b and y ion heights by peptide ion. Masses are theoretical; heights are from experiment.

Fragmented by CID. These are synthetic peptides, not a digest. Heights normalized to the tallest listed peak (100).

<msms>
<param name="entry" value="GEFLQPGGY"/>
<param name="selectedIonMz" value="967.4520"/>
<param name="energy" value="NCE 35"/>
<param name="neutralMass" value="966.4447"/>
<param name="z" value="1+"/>
<mz>786.378 781.388 729.357 672.335 634.320 575.282 521.235 447.224 393.177 334.140 296.124</mz>
<intensity>27 7 13 5 5 80 21 36 100 22 1</intensity>
<assignment>"b(8)" "y(7)" "b(7)" "b(6)" "y(6)" "b(5)" "y(5)" "b(4)" "y(4)" "b(3)" "y(3)"</assignment>
</msms>

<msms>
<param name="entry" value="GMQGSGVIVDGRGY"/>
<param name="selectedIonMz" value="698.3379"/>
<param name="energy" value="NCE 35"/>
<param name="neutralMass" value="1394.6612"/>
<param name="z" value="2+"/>
<mz>1207.607 1157.573 1079.548 1022.527 944.451 935.495 878.473 829.424 779.405 730.355 669.827 666.321 617.271 607.801 604.307 579.290 567.252 540.278 511.767 468.251 461.181 452.225 395.204 374.149 317.128 239.103</mz>
<intensity>2 2 27 7 11 25 10 27 76 26 16 100 24 14 47 27 85 6 2 2 3 25 3 5 2 3</intensity>
<assignment>"y(12)" "b(12)" "y(11)" "y(10)" "b(10)" "y(9)" "y(8)" "b(9)" "y(7)" "b(8)" "y(13)^2" "y(6)" "b(7)" "b(13)^2" "y(12)^2" "b(12)^2" "y(5)" "y(11)^2" "y(10)^2" "y(9)^2" "b(5)" "y(4)" "y(3)" "b(4)" "b(3)" "y(2)"</assignment>
</msms>

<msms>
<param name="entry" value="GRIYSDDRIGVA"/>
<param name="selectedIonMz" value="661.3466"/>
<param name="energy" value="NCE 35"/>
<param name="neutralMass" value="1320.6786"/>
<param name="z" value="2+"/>
<mz>1108.563 995.479 832.416 807.363 745.384 692.336 632.836 630.357 616.823 577.309 567.289 538.778 515.330 498.243 490.277 482.236 359.229 327.214 214.130</mz>
<intensity>15 14 12 39 4 97 3 100 17 3 8 3 47 3 3 15 1 2 3</intensity>
<assignment>"y(10)" "y(9)" "y(8)" "b(7)" "y(7)" "b(6)" "y(11)^2" "y(6)" "b(11)^2" "b(5)" "b(10)^2" "b(9)^2" "y(5)" "y(9)^2" "b(4)" "b(8)^2" "y(4)" "b(3)" "b(2)"</assignment>
</msms>

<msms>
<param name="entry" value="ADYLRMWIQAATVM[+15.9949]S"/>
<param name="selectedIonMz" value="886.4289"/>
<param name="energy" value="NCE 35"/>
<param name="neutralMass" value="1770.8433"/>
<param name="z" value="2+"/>
<mz>1519.773 1422.723 1420.704 1319.656 1309.639 1248.619 1177.582 1153.538 1049.524 1022.498 936.440 850.910 836.418 833.908 793.397 760.390 750.360 723.334 711.865 710.856 660.332 624.813 619.320 595.276 589.295 525.266 524.238 468.723 463.219 453.201 352.154 253.085</mz>
<intensity>100 11 34 100 3 48 51 6 100 7 39 7 31 93 7 8 14 63 6 20 18 10 18 23 4 6 17 3 1 37 15 11</intensity>
<assignment>"b(13)" "y(12)" "b(12)" "b(11)" "y(11)" "b(10)" "b(9)" "y(10)" "b(8)" "y(9)" "b(7)" "y(14)^2" "y(8)" "b(14)^2" "y(13)^2" "b(13)^2" "b(6)" "y(7)" "y(12)^2" "b(12)^2" "b(11)^2" "b(10)^2" "b(5)" "y(6)" "b(9)^2" "b(8)^2" "y(5)" "b(7)^2" "b(4)" "y(4)" "y(3)" "y(2)"</assignment>
</msms>

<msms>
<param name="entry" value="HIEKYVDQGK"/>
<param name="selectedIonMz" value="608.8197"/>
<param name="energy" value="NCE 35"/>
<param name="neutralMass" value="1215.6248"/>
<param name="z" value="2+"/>
<mz>1079.573 1070.526 1013.505 966.489 885.446 837.446 770.420 709.352 671.351 546.288 540.290 535.767 508.288 507.256 483.748 447.220 443.227 419.227 380.193 332.193 251.150 204.134</mz>
<intensity>16 4 10 100 86 23 13 23 4 10 27 2 8 2 4 11 2 1 7 34 34 2</intensity>
<assignment>"y(9)" "b(9)" "b(8)" "y(8)" "b(7)" "y(7)" "b(6)" "y(6)" "b(5)" "y(5)" "y(9)^2" "b(9)^2" "b(4)" "b(8)^2" "y(8)^2" "y(4)" "b(7)^2" "y(7)^2" "b(3)" "y(3)" "b(2)" "y(2)"</assignment>
</msms>

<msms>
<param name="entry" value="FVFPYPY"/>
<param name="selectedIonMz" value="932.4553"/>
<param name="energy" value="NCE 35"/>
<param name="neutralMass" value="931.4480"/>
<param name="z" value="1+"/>
<mz>785.387 751.381 686.318 654.329 539.250 491.265 442.197 394.213 279.134</mz>
<intensity>3 13 48 47 100 2 5 4 34</intensity>
<assignment>"y(6)" "b(6)" "y(5)" "b(5)" "y(4)" "b(4)" "y(3)" "b(3)" "y(2)"</assignment>
</msms>

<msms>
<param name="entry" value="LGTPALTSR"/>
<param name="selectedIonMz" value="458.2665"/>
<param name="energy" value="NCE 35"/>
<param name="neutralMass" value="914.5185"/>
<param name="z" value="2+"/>
<mz>644.373 373.214 322.690 272.160</mz>
<intensity>100 38 62 50</intensity>
<assignment>"y(6)" "y(7)^2" "y(6)^2" "b(3)"</assignment>
</msms>